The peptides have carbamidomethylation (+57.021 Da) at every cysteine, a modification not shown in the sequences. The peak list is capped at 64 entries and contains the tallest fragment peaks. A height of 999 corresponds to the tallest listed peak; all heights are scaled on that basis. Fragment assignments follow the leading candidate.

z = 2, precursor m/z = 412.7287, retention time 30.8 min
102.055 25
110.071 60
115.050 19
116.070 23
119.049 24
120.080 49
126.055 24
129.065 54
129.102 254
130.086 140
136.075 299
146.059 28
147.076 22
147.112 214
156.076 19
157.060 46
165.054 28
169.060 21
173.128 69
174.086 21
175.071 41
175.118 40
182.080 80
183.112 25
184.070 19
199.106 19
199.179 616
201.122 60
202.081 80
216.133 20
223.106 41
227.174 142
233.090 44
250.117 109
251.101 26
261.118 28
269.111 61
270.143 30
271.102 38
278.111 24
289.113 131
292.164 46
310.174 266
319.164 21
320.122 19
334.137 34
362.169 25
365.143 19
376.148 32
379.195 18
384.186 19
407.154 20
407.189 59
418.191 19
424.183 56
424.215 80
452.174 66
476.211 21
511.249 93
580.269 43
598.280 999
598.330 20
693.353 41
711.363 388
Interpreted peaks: 147.112 [y1+]; 310.174 [y2+]; 424.215 [y3+]; 511.249 [y4+]; 598.280 [y5+]; 711.363 [y6+]; 227.174 [b2+]; 129.102 [y1-H2O+]; 130.086 [y1-NH3+]; 292.164 [y2-H2O+]; 407.189 [y3-NH3+]; 580.269 [y5-H2O+]; 693.353 [y6-H2O+]; 199.179 [a2+]; 147.076 [internal SS-CO]; 157.060 [internal SS-H2O]; 173.128 [internal LS-CO]; 174.086 [internal SN-CO]; 175.071 [internal SS]; 183.112 [internal LS-H2O]; 184.070 [internal SN-H2O]; 201.122 [internal LS]; 202.081 [internal SN]; 250.117 [internal NY-CO]; 271.102 [internal SSN-H2O]; 278.111 [internal NY]; 289.113 [internal SSN]; 365.143 [internal SNY]; 452.174 [internal SSNY]; 136.075 [Imm-Y]
Putative peptide: ILSSNYK, 99%
PTMs: none
Formula: C37H61N9O12
Calculated monoisotopic mass: 823.4440 Da
Precursor error: -1.4 ppm
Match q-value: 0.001
Protein match: ATP synthase subunit gamma (Bm13860, A0A1I9GD19)
Protein's organism: Brugia malayi
Observed mass: 823.443 Da

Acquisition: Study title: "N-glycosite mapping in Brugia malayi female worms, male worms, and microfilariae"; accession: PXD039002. Sample origin: Brugia malayi. Cleaved with trypsin. MS2 spectra: HCD, acquired on Q Exactive.